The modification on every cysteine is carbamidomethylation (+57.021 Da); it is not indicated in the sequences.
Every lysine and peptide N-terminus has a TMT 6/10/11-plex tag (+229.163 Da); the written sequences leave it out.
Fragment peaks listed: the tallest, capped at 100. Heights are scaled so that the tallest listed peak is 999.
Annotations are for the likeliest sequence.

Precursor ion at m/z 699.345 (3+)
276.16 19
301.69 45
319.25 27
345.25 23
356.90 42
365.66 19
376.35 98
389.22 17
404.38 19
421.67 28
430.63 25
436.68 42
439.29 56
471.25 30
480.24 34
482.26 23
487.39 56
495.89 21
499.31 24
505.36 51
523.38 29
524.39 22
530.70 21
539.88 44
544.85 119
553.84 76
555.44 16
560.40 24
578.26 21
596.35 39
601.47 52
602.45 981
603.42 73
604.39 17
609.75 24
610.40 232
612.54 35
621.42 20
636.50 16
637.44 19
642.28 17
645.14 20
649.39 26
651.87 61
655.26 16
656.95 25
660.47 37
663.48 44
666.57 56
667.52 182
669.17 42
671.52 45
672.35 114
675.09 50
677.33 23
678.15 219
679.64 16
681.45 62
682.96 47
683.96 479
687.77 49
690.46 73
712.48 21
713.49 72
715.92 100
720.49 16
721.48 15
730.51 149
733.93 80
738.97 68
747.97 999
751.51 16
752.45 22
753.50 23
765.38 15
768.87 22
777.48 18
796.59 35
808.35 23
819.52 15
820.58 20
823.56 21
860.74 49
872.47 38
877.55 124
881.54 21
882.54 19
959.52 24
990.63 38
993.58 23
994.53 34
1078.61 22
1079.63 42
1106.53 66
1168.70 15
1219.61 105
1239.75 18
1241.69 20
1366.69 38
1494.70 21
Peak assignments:
- 345.25: b1+
- 376.35: y1+
- 439.29: y5++
- 480.24: b6++
- 482.26: b2+
- 495.89: y6++
- 505.36: y2+
- 544.85: b7-H2O++
- 553.84: b7++
- 602.45: y3+
- 603.42: y3+ isotope
- 610.40: b8++
- 683.96: b9++
- 712.48: y4-H2O+
- 713.49: y4-NH3+
- 730.51: y4+
- 747.97: b10++
- 796.59: b11++
- 872.47: b5+
- 877.55: y5+
- 959.52: b6+
- 990.63: y6+
- 1106.53: b7+
- 1219.61: b8+
- 1366.69: b9+
- 1494.70: b10+
Proposed sequence: DHM[+15.9949]QDSFLM[+15.9949]QPEK (confidence 99%)
PTMs: oxidation on M3 and oxidation on M9; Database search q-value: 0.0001; Species: Homo sapiens; Measured neutral mass: 2095.013 Da

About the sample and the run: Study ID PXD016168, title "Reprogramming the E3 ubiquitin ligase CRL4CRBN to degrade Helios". In terms of species, the sample is from Homo sapiens. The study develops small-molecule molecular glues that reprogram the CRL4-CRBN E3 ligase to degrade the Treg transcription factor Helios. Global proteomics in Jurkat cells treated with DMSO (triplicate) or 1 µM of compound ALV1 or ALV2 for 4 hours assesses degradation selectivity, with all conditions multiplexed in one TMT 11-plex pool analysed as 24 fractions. Recorded for this sample: run type: fraction series; strain: Jurkat; material: cells; health: T-cell acute lymphoblastic leukemia cell line; time: 4 hours; tmt channels: vehicle (DMSO) x3, ALV1 1 µM, ALV2 1 µM; fraction: 21. The sample was digested using trypsin. Instrument: Orbitrap Fusion Lumos; fragmentation: CID. Fragment masses are of low resolution, good to about 0.5 m/z.